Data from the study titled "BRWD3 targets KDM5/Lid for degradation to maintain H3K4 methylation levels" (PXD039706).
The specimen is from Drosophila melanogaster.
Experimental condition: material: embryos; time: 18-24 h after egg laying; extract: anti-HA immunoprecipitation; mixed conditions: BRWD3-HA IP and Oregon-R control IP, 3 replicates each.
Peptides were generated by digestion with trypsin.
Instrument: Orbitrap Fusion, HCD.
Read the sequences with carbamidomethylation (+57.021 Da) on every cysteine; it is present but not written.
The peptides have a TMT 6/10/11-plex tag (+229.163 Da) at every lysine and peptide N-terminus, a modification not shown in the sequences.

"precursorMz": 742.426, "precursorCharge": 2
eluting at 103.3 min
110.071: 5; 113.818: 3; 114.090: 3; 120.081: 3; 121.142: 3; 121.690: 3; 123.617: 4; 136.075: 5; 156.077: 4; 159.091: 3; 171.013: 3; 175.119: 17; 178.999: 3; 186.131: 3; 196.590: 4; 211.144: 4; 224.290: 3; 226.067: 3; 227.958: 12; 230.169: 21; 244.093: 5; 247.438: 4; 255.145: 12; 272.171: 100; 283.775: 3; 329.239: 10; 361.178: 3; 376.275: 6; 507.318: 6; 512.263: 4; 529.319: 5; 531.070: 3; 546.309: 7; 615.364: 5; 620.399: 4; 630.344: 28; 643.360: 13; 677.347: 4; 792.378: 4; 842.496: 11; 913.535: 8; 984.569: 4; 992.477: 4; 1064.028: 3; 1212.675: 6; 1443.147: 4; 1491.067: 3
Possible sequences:
* VWDLVAALDPR: high, 99%
Theoretical neutral mass: 1482.8398 Da; Bonds covered: 7 of 10; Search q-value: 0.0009; Protein's organism: Drosophila melanogaster; Measured neutral mass: 1482.837 Da
Annotated peaks:
110.071: 5 ?; 113.818: 3 ?; 114.090: 3 ?; 120.081: 3 ?; 121.142: 3 ?; 121.690: 3 ?; 123.617: 4 ?; 136.075: 5 ?; 156.077: 4 ?; 159.091: 3 immonium W; 171.013: 3 ?; 175.119: 17 y(1); 178.999: 3 ?; 186.131: 3 ?; 196.590: 4 ?; 211.144: 4 ?; 224.290: 3 ?; 226.067: 3 ?; 227.958: 12 ?; 230.169: 21 intact tag; 244.093: 5 ?; 247.438: 4 ?; 255.145: 12 y(2)-NH3; 272.171: 100 y(2); 283.775: 3 ?; 329.239: 10 b(1); 361.178: 3 ?; 376.275: 6 ?; 507.318: 6 ?; 512.263: 4 ?; 529.319: 5 ?; 531.070: 3 ?; 546.309: 7 ?; 615.364: 5 ?; 620.399: 4 ?; 630.344: 28 b(3); 643.360: 13 ?; 677.347: 4 ?; 792.378: 4 ?; 842.496: 11 b(5); 913.535: 8 b(6); 984.569: 4 b(7); 992.477: 4 ?; 1064.028: 3 ?; 1212.675: 6 b(9); 1443.147: 4 ?; 1491.067: 3 ?